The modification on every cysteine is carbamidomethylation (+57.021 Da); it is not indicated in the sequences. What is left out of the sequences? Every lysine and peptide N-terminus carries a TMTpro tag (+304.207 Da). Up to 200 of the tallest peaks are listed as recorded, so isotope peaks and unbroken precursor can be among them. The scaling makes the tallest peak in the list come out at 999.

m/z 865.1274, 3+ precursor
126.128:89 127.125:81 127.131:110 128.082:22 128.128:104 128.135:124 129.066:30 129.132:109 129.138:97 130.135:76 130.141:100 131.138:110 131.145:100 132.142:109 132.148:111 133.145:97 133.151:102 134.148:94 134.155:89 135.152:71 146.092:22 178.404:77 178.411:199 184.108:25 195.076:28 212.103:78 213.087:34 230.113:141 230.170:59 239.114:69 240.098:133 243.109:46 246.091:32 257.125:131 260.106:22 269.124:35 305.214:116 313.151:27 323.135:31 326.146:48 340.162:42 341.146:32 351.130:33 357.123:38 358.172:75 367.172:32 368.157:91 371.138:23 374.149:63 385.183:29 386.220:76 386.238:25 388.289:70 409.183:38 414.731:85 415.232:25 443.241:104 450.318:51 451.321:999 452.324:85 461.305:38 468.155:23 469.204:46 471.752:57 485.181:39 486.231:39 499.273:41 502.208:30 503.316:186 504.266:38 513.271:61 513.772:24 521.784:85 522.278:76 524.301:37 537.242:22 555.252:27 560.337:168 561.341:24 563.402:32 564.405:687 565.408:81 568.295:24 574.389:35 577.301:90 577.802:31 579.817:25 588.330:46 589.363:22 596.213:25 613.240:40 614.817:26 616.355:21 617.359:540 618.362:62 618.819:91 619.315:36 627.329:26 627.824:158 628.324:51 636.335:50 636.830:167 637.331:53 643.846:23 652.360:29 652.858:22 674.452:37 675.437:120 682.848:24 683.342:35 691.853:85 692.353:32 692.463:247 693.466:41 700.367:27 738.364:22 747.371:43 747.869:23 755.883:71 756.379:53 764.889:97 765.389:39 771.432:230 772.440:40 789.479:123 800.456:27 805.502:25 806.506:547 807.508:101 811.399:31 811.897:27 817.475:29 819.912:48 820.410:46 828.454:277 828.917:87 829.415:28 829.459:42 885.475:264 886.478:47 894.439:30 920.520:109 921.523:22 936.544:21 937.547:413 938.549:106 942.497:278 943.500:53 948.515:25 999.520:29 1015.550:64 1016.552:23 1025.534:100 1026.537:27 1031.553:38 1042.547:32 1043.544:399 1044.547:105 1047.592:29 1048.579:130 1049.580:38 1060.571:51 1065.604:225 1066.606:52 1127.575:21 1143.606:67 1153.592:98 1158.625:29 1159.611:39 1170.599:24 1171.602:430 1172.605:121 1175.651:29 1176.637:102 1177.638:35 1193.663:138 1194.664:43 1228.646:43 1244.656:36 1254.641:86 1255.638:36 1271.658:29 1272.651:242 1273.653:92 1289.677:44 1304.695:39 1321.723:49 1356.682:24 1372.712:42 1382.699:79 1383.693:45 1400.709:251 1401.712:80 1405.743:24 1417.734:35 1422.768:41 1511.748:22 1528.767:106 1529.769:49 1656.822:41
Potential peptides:
* PTGGPGGGGTQTQQQMNQLK - 99%
PTMs: only the fixed ones
Molecular formula: C96[13C]14H183N29[15N]4O36S
Calculated mass: 2592.3575 Da
Precursor mass error: +1.1 ppm
Observed mass: 2592.360 Da
Assignments: 126.128 tag reporter, 127.125 tag reporter, 127.131 tag reporter, 128.128 tag reporter, 128.135 tag reporter, 129.132 tag reporter, 129.138 tag reporter, 130.135 tag reporter, 130.141 tag reporter, 131.138 tag reporter, 131.145 tag reporter, 132.142 tag reporter, 132.148 tag reporter, 133.145 tag reporter, 133.151 tag reporter, 134.148 tag reporter, 134.155 tag reporter, 135.152 tag reporter, 212.103 int. GGP, 230.113 int. TQ, 243.109 int. NQ, 246.091 int. MN, 257.125 int. QQ, 260.106 int. QM, 269.124 int. GGPG, 305.214 cleaved tag, 313.151 int. TGGP, 326.146 int. PGGGG, 340.162 int. QTQ-18, 358.172 int. QTQ, 374.149 int. QMN, 385.183 int. QQQ, 451.321 y1, 452.324 y1 M+1, 486.231 int. QTQQ, 502.208 int. QQMN, 503.316 b2, 560.337 b3, 561.341 b3 M+1, 564.405 y2, 565.408 y2 M+1, 589.363 a4, 617.359 b4, 618.362 b4 M+1, 674.452 y3-18, 675.437 y3-17, 692.463 y3, 693.466 y3 M+1, 771.432 b6, 772.440 b6 M+1, 789.479 y4-17, 800.456 a7, 806.506 y4, 807.508 y4 M+1, 828.454 b7, 829.459 b7 M+1, 885.475 b8, 886.478 b8 M+1, 920.520 y5-17, 921.523 y5-17 M+1, 937.547 y5, 938.549 y5 M+1, 942.497 b9, 943.500 b9 M+1, 1015.550 a10, 1016.552 a10 M+1, 1025.534 b10-18, 1026.537 b10-18 M+1, 1043.544 b10, 1044.547 b10 M+1, 1048.579 y6-17, 1049.580 y6-17 M+1, 1065.604 y6, 1066.606 y6 M+1, 1143.606 a11, 1153.592 b11-18, 1171.602 b11, 1172.605 b11 M+1, 1176.637 y7-17, 1177.638 y7-17 M+1, 1193.663 y7, 1194.664 y7 M+1, 1244.656 a12, 1254.641 b12-18, 1255.638 b12-18 M+1, 1272.651 b12, 1273.653 b12 M+1, 1304.695 y8-17, 1321.723 y8, 1372.712 a13, 1382.699 b13-18, 1383.693 b13-18 M+1, 1400.709 b13, 1401.712 b13 M+1, 1405.743 y9-17, 1422.768 y9, 1511.748 b14-17, 1528.767 b14, 1529.769 b14 M+1, 1656.822 b15

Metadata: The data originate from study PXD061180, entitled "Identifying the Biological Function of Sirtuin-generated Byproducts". This sample is of Homo sapiens origin. Enzyme used for proteolysis: trypsin. The peptide ions were fragmented by HCD; the mass spectrometer was Orbitrap Fusion Lumos.